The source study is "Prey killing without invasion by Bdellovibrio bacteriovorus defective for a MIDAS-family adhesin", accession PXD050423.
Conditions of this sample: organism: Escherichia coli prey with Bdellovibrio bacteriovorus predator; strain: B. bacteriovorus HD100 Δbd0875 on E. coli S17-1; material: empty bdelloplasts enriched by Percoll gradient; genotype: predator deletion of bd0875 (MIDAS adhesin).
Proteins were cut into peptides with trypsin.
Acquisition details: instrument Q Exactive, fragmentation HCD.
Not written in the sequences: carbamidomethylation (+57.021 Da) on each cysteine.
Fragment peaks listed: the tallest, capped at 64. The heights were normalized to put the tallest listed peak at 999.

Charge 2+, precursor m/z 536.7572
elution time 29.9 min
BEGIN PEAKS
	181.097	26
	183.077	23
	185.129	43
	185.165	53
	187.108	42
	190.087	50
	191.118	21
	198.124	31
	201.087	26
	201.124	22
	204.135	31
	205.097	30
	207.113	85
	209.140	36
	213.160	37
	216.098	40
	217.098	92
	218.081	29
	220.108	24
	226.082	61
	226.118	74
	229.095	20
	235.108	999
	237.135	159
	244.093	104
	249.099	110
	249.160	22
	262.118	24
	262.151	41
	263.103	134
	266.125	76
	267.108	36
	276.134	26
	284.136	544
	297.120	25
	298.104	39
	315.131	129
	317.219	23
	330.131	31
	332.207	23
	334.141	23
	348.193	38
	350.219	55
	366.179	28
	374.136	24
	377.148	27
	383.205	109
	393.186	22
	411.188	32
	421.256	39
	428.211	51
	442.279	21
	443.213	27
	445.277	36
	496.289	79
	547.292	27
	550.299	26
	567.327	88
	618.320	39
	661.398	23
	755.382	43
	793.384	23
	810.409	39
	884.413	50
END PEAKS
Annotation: y2 = 284.136, y3 = 383.205, y4 = 496.289, y5 = 567.327, y7 = 810.409, b2 = 263.103, b3 = 377.148, y2-18 = 266.125, y2-17 = 267.108, y3-17 = 366.179, y5-17 = 550.299, y7-17 = 793.384, a2 = 235.108, int. EA-18 = 183.077, int. AL = 185.129, int. LV-28 = 185.165, int. EA = 201.087, int. VH-28 = 209.140, int. LV = 213.160, int. NE-28 = 216.098, int. NE-18 = 226.082, int. VH = 237.135, int. NE = 244.093, int. FN = 262.118, int. NEA-18 = 297.120, int. NEA = 315.131, int. LVH = 350.219, int. ALVH = 421.256
Candidate: DFNEALVHQ
How sure: 0.99
Close rivals: nothing close
Monoisotopic mass: 1071.4985 Da
Precursor error: +1.2 ppm
Intensity explained: 69%
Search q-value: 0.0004
Measured neutral mass: 1071.500 Da